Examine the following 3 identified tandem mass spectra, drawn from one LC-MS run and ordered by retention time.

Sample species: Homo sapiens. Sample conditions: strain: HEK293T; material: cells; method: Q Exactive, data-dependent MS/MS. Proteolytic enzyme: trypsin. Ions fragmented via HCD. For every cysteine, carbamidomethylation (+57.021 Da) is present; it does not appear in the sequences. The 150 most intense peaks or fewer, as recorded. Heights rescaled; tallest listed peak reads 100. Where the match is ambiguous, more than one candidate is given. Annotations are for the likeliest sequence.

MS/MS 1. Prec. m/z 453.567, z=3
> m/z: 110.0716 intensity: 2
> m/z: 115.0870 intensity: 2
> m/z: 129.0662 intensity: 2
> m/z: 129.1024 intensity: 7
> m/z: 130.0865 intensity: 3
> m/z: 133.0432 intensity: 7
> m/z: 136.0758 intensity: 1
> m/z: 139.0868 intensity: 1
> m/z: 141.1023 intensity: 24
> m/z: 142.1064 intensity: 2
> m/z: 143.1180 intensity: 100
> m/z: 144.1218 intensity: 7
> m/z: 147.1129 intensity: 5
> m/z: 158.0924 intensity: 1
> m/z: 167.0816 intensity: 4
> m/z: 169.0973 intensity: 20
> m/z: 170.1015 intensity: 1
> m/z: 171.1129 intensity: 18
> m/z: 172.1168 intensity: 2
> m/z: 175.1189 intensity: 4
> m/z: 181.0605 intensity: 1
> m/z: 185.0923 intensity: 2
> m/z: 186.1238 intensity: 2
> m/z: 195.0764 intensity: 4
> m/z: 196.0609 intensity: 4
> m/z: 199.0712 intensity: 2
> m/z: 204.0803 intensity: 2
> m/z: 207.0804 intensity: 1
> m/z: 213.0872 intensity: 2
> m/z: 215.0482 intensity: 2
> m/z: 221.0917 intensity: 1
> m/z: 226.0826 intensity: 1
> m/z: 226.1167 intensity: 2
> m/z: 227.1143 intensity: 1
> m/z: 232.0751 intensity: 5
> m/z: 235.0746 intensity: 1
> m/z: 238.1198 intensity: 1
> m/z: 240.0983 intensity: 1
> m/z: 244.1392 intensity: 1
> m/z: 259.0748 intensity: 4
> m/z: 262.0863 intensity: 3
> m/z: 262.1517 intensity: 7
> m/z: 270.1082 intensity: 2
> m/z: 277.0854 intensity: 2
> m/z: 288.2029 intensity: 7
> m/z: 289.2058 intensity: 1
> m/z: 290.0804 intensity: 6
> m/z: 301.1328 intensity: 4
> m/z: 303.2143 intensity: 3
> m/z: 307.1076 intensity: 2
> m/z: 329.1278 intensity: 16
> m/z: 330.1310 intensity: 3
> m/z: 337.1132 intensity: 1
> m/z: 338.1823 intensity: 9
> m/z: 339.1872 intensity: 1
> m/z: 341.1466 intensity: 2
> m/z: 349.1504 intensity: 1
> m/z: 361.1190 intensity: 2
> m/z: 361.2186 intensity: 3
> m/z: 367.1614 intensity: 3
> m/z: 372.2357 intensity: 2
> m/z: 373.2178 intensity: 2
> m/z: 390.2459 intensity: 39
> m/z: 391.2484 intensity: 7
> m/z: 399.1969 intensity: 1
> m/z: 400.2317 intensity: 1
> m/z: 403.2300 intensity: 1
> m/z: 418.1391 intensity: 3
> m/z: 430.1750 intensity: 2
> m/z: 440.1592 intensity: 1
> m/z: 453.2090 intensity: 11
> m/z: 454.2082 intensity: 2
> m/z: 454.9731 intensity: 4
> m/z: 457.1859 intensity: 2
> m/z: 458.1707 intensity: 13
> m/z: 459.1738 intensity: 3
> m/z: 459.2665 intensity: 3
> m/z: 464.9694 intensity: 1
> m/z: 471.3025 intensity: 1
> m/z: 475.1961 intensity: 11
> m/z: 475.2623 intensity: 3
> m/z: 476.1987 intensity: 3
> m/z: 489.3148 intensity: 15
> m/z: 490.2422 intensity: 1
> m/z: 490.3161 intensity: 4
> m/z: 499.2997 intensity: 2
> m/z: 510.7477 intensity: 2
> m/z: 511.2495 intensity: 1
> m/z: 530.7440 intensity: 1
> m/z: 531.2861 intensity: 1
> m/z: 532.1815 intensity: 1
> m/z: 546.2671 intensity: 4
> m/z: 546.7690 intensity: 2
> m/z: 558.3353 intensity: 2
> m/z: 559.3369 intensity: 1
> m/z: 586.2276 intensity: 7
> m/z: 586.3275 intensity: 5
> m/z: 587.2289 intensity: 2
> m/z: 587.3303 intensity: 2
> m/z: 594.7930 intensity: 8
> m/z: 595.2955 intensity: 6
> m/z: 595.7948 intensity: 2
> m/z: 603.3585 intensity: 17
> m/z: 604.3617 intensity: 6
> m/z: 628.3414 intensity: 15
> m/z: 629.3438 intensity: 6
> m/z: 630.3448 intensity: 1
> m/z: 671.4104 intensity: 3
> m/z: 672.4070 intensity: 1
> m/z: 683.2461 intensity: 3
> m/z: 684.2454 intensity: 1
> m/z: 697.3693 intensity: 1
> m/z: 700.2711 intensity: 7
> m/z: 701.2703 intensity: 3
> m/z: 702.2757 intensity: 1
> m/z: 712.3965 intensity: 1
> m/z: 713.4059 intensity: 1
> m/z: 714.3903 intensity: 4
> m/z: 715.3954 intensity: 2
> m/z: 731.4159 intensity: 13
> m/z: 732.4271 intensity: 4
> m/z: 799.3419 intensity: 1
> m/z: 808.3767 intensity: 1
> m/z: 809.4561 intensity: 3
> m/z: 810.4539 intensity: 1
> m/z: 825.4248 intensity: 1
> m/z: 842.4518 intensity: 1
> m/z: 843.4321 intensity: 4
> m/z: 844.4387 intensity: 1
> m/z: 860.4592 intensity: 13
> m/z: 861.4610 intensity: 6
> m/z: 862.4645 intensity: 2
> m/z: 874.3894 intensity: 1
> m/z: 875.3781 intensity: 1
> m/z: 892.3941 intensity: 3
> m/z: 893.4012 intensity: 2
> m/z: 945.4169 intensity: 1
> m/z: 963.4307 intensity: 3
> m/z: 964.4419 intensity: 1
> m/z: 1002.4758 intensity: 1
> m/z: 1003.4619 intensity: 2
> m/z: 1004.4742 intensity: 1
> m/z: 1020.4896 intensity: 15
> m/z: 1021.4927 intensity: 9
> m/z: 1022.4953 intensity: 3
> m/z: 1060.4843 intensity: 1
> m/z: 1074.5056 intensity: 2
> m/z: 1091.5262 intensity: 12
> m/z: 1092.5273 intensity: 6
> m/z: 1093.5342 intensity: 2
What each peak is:
- y1+ +K, 147.11
- y2+ +R, 303.21
- y3+ +S, 390.25
- y4+ +V, 489.31
- y5+ +N, 603.36
- y6+ +Q, 731.42
- y7+ +E, 860.46
- y8+ +C, 1020.49
- y8++, 510.75
- y9+ +A, 1091.53
- y9++, 546.27
- y10++ +P, 594.79
- b2+ +GI, 171.11
- y1-H2O+, 129.10
- y1-NH3+, 130.09
- y3-H2O+, 372.24
- y3-NH3+, 373.22
- y4-H2O+, 471.30
- y5-NH3+, 586.33
- y6-NH3+, 714.39
- y7-H2O+, 842.45
- y7-NH3+, 843.43
- y8-H2O+, 1002.48
- y8-NH3+, 1003.46
- y9-NH3+, 1074.51
- a2+, 143.12
- internal PA-CO, 141.10
- internal PA, 169.10
- internal AC-CO, 204.08
- internal AC, 232.08
- internal SR, 244.14
- internal CE-CO, 262.09
- internal CE, 290.08
- internal PAC, 329.13
- internal ACE, 361.12
- internal CEQ, 418.14
- internal PACE, 458.17
- internal CEQN, 532.18
- internal PACEQ, 586.23
- internal PACEQN, 700.27
- immonium C(cam), 133.04
- internal PA-CO M+1, 142.11
- a2+ M+1, 144.12
- internal PA M+1, 170.10
- b2+ M+1, 172.12
- internal PAC M+1, 330.13
- y3+ M+1, 391.25
- internal PACE M+1, 459.17
- y4+ M+1, 490.32
- y8++ M+1, 511.25
- y9++ M+1, 546.77
- internal PACEQ M+1, 587.23
- y5-NH3+ M+1, 587.33
- y10++ M+1, 595.30
- y10++ M+2, 595.79
- y5+ M+1, 604.36
- internal PACEQN M+1, 701.27
- internal PACEQN M+2, 702.28
- y6-NH3+ M+1, 715.40
- y7-NH3+ M+1, 844.44
- y7+ M+1, 861.46
- y7+ M+2, 862.46
- y8-NH3+ M+1, 1004.47
- y8+ M+1, 1021.49
- y8+ M+2, 1022.50
- y9+ M+1, 1092.53
- y9+ M+2, 1093.53
Likeliest peptide: GIPACEQNVSRK (prob. 0.99)
Modified residues: only the fixed ones
Elemental formula: C55H95N19O19S
Explained intensity: 70%
Residues whose order the peaks leave open: G1-I2

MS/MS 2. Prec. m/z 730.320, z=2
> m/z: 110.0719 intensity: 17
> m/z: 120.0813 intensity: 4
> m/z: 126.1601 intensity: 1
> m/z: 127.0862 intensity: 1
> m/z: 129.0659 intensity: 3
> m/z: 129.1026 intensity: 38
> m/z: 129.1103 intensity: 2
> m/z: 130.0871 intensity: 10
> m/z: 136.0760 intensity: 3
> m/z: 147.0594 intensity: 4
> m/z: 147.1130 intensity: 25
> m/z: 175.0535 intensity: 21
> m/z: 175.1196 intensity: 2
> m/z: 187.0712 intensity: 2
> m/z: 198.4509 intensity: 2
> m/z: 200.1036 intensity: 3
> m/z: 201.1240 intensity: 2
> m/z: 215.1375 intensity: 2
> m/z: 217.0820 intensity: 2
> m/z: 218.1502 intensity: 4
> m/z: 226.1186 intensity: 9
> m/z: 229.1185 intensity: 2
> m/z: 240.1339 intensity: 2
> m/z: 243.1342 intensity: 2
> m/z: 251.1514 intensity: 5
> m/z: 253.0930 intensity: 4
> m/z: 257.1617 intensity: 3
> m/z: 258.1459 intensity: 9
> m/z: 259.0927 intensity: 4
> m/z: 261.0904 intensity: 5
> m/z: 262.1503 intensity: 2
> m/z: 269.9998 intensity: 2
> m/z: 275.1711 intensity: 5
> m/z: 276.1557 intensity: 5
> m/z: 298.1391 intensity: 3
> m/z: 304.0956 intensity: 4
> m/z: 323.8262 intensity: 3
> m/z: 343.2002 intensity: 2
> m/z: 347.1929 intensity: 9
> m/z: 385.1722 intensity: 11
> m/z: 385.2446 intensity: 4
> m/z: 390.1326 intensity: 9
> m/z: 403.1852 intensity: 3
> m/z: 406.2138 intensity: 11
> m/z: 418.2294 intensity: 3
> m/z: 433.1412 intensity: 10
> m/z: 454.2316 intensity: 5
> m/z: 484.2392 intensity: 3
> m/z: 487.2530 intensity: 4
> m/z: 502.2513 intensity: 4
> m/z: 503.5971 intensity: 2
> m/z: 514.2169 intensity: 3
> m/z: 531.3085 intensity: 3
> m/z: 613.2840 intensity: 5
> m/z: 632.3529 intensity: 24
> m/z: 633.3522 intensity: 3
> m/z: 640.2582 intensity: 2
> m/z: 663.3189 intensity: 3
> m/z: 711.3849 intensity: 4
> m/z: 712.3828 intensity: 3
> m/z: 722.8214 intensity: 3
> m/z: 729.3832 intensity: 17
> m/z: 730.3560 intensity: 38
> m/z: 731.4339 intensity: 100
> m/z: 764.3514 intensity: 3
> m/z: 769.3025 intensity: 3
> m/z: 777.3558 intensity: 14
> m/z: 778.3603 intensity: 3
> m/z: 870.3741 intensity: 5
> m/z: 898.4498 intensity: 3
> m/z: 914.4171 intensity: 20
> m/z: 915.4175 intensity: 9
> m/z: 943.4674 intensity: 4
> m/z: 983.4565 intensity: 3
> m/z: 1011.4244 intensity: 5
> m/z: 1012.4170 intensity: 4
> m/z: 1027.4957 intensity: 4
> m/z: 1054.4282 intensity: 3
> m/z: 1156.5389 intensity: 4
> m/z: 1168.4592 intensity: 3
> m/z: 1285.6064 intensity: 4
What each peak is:
- y1+ +K, 147.11
- y2+ +Q, 275.17
- y3+ +M, 406.21
- y5+ +QE, 663.32
- y6+ +N, 777.36
- y7+ +H, 914.42
- y8+ +L, 1027.50
- y9+ +E, 1156.54
- y10+ +E, 1285.61
- b1+ +[+43.0058]-M, 175.05
- b2+ +E, 304.10
- b3+ +E, 433.14
- b8+, 1054.43
- y1-H2O+, 129.10
- y1-NH3+, 130.09
- y2-H2O+, 257.16
- y2-NH3+, 258.15
- b9-NH3+, 1168.46
- a1+, 147.06
- internal EL-CO, 215.14
- internal EL, 243.13
- internal LH, 251.15
- internal EE, 259.09
- internal EM, 261.09
- immonium H, 110.07
- y6+ M+1, 778.36
- y7+ M+1, 915.42
Likeliest peptide: [+43.0058]-MEELHNQEMQK (prob. 0.99)
Modified residues: carbamylation on the N-terminus
Elemental formula: C58H94N18O22S2
Explained intensity: 40%
Residues whose order the peaks leave open: Q7-E8

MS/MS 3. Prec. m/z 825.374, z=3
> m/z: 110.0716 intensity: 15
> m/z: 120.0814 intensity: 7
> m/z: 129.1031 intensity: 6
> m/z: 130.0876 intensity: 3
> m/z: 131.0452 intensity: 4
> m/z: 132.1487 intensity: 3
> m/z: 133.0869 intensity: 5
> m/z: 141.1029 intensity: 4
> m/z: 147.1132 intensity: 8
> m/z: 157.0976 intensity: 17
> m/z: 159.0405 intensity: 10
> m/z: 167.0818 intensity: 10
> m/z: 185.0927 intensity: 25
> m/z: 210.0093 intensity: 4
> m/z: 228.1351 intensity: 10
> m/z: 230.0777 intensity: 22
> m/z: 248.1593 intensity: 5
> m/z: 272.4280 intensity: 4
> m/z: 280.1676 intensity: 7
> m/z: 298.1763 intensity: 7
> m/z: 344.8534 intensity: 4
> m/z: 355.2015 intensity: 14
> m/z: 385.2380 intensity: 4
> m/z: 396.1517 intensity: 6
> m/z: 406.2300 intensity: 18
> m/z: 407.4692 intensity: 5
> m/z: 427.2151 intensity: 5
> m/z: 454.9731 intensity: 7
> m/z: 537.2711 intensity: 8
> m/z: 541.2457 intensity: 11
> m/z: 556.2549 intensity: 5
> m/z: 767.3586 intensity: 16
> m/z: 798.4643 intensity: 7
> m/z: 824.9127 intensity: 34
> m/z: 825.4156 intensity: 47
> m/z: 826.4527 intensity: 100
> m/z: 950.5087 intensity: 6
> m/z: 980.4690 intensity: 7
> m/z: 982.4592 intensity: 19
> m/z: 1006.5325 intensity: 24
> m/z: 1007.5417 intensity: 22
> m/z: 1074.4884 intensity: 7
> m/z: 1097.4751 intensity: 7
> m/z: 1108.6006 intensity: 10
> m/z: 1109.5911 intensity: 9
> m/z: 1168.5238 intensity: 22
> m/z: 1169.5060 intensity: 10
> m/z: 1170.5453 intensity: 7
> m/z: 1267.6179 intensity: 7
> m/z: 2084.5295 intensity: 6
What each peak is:
- y1+ +K, 147.11
- y2+ +T, 248.16
- y4+ +GT, 406.23
- y5+ +M, 537.27
- y7+ +TE, 767.36
- y10+ +GSA, 982.46
- y11+ +D, 1097.48
- y12+ +A, 1168.52
- y21++, 1074.49
- b1+ +[+43.0058]-D, 159.04
- b2+ +A, 230.08
- y1-H2O+, 129.10
- y1-NH3+, 130.09
- b4-H2O+, 396.15
- a1+, 131.05
- internal PS-CO, 157.10
- internal PS-H2O, 167.08
- internal PS, 185.09
- internal PSL-H2O, 280.17
- internal PSL, 298.18
- immonium H, 110.07
Likeliest peptide: [+43.0058]-DAPSLEEVEGHVADGSATEMGTTK (prob. 0.90)
Modified residues: carbamylation on the N-terminus
Elemental formula: C100H160N28O43S
Explained intensity: 38%
Residues whose order the peaks leave open: S4-V12, G15-A17, T18-E19, G21-T22